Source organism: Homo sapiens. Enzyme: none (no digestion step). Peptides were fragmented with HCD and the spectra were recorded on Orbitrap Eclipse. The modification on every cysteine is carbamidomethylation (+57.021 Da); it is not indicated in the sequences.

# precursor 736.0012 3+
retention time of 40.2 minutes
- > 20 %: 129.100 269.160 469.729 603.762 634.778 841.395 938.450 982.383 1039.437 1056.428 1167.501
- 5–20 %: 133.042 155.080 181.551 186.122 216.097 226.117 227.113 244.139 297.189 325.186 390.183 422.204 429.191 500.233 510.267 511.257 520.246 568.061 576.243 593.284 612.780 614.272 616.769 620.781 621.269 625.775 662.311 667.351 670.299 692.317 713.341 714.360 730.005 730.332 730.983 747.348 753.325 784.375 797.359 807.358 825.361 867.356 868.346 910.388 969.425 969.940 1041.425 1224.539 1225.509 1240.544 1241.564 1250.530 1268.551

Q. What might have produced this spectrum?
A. SRYWCNDGKTPGAVNACHL
Confidence in the match: almost certain
Also possible: nothing close

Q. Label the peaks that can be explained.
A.
  133.042 immonium C(cam)
  155.080 internal-PG
  186.122 internal-GK
  226.117 internal-PGA
  227.113 b2-17
  244.139 b2
  269.160 y2
  325.186 internal-PGAV
  390.183 b3-17
  429.191 y3
  469.729 y9(2+)
  500.233 y4
  510.267 internal-PGAVNA
  511.257 y10-18(2+)
  520.246 y10(2+)
  593.284 b4
  614.272 y5
  625.775 b10-18(2+)
  634.778 b10(2+)
  713.341 y6
  730.005 prec-18(3+)
  730.332 prec-17(3+)
  753.325 b5
  784.375 y7
  807.358 y15(2+)
  841.395 y8
  867.356 b6
  938.450 y9
  969.425 b17(2+)
  982.383 b7
  1167.501 b9
  1250.530 b10-18
  1268.551 b10

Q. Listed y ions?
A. y2, y3, y4, y5, y6, y7, y8, y9, y10 and y15.

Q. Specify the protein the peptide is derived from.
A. Lysozyme C (LYZ, P61626), residues 79 to 97.